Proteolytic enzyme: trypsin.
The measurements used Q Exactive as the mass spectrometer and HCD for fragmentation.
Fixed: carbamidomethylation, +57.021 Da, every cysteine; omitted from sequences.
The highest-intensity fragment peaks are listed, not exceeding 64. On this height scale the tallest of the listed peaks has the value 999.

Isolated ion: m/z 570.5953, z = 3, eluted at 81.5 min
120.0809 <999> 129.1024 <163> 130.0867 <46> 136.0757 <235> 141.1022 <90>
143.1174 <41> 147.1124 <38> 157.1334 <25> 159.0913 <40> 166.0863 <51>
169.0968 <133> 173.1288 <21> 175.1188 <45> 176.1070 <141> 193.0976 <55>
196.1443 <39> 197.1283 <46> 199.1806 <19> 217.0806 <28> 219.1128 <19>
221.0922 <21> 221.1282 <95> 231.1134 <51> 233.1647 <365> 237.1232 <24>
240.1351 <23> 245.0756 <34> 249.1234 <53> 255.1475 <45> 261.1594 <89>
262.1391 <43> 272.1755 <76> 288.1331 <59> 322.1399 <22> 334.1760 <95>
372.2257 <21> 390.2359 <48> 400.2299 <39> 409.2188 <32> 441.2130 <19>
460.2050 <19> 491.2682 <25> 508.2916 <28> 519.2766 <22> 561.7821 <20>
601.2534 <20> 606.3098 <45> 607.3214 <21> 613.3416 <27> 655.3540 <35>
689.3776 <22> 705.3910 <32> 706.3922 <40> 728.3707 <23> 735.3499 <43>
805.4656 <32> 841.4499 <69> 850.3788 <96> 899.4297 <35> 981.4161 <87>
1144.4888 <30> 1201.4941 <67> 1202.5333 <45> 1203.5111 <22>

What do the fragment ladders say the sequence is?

For the precursor at m/z 570.5953 in charge state 3+, the neutral mass is 1708.764 Da.

y ladder, starting at 19.018 for water plus a proton, read from the C-terminus:
y1 147.1124: +128.0946 = K
y2 262.1391: +115.0267 = D
y3 390.2359: +128.0968 = K
y4 519.2766: +129.0407 = E
y5 606.3098: +87.0332 = S
y6 735.3499: +129.0401 = E
y7 850.3788: +115.0289 = D
y8 981.4161: +131.0373 = M
y9 1144.4888: +163.0727 = Y
y10 1201.4941: +57.0053 = G
From the final y ion to the whole peptide (MH+): 508.28 = an open gap

So far the sequence reads (508.28 Da)GYMDESEKDK, with masses in place of the unread parts.

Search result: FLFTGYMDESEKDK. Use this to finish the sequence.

The gap of 508.28 is FLFT, calculated 508.269.
Its calculated mass is 1708.765 Da, and the precursor gives 1708.764.

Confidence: high
Fragment assignments:
m/z 120.0809: F immonium
m/z 233.1647: a2
m/z 136.0757: Y immonium
m/z 129.1024: y1-18
m/z 850.3788: y7
m/z 221.1282: internal FT-28
m/z 261.1594: b2
m/z 981.4161: y8
m/z 1201.4941: y10
m/z 193.0976: internal GY-28
m/z 249.1234: internal FT
m/z 231.1134: internal FT-18
m/z 390.2359: y3
m/z 130.0867: y1-17
m/z 606.3098: y5
m/z 262.1391: y2
m/z 735.3499: y6
m/z 147.1124: y1
m/z 245.0756: internal DE
m/z 1144.4888: y9
m/z 217.0806: internal ES
m/z 491.2682: b4-18
m/z 519.2766: y4
m/z 322.1399: internal TGY
m/z 372.2257: y3-18
m/z 221.0922: internal GY
m/z 601.2534: y10(2+)
m/z 460.2050: internal SEKD